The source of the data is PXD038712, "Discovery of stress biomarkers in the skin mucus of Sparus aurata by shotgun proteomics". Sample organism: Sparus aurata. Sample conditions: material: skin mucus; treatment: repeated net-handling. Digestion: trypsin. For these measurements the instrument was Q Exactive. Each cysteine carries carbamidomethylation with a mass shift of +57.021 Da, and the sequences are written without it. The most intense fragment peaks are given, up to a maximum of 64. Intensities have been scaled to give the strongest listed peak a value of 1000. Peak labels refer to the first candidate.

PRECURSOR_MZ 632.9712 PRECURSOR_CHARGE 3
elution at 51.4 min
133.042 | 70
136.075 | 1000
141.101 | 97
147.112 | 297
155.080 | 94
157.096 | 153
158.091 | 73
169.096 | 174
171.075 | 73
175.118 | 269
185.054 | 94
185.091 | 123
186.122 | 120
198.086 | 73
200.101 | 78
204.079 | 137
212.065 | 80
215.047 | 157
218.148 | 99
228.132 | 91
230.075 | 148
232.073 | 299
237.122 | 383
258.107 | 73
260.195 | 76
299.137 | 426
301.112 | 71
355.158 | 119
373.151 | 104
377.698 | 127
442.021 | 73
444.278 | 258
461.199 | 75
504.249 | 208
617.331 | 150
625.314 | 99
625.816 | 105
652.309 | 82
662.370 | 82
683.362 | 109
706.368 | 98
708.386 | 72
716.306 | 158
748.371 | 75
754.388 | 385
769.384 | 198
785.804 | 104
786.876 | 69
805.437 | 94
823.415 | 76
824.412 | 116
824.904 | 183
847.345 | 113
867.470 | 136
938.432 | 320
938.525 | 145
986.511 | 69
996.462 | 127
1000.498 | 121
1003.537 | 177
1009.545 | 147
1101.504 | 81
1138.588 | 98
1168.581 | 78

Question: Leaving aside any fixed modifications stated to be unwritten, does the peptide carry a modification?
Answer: None to report.

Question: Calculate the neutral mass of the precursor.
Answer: Subtract 1.00728 from the m/z and multiply the result by 3: 1895.892 Da.

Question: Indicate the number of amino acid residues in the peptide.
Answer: Its length is 17 residues.

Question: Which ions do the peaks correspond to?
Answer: 133.042 is immonium C(cam); 158.091 is y1-NH3; 175.118 is y1; 204.079 is a2; 232.073 is b2; 301.112 is QGD internal; 377.698 is y6^2; 504.249 is y4; 617.331 is y5; 625.314 is y11-NH3^2; 625.816 is y11-NH3^2 M+1; 683.362 is y12^2; 754.388 is y6; 769.384 is y14^2; 824.412 is y15-H2O^2; 824.904 is y15-NH3^2; 867.470 is y7; 1009.545 is y9; 1138.588 is y10

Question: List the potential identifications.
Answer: ACQGDVQEAAIHISNQR [0.99]

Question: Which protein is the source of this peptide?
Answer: Negative regulator of ubiquitin-like proteins 1 (nub1, A0A671Y8S4), residues 393 to 409.